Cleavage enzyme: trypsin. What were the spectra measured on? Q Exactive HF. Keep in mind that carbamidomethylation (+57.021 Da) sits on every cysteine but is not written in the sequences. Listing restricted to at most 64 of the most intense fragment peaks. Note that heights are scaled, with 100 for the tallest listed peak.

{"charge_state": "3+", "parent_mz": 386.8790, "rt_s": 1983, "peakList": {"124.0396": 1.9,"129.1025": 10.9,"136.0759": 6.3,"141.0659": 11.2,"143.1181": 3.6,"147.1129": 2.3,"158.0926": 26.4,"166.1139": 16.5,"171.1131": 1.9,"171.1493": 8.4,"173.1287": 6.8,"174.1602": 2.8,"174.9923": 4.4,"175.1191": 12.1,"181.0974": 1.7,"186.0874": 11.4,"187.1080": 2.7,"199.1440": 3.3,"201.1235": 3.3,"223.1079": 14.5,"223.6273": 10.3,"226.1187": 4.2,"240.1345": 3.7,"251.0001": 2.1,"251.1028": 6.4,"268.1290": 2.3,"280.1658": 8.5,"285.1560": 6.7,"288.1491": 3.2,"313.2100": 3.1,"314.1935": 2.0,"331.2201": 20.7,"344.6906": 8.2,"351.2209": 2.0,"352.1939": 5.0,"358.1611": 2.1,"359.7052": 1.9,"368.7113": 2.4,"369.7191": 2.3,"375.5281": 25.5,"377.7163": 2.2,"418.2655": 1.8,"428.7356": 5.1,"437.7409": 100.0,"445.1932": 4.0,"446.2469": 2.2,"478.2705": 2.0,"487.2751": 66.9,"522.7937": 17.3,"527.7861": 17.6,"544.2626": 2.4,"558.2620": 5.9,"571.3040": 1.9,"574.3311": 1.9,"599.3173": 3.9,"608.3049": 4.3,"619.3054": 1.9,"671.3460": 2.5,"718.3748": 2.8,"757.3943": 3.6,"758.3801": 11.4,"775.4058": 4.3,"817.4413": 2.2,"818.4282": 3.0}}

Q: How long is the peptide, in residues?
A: 10 amino acid residues.

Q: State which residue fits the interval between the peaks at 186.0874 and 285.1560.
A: The separation is 99.0686, consistent with valine (V) at residue mass 99.0684.

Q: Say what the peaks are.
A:
mz,ion
175.12,y1 +R
331.22,y2 +R
166.11,y2^2
446.25,y3 +D
223.63,y3^2
288.15,y4^2 +E
344.69,y5^2 +I
775.41,y6 +S
437.74,y7^2 +V
487.28,y8^2 +V
522.79,y9^2 +A
186.09,b2 +NA
285.16,b3 +V
313.21,y2-H2O
314.19,y2-NH3
558.26,y4-NH3
671.35,y5-NH3
757.39,y6-H2O
758.38,y6-NH3
428.74,y7-H2O^2
478.27,y8-H2O^2
268.13,b3-NH3
158.09,a2
143.12,internal AV-CO
171.11,internal AV
171.15,internal VV-CO
173.13,internal SI-CO
187.11,internal VS
199.14,internal VV
201.12,internal SI
358.16,internal IED
445.19,internal SIED

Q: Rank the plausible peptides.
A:
  NAVVSIEDRR: firm, 99%

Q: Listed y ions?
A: y1, y2, y3, y4, y5, y6, y7, y8 and y9.

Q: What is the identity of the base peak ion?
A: At m/z 437.7409: y7^2, corresponding to the last 7 residues (VSIEDRR), charge 2+.

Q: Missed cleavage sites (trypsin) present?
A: 1 skipped, after R9.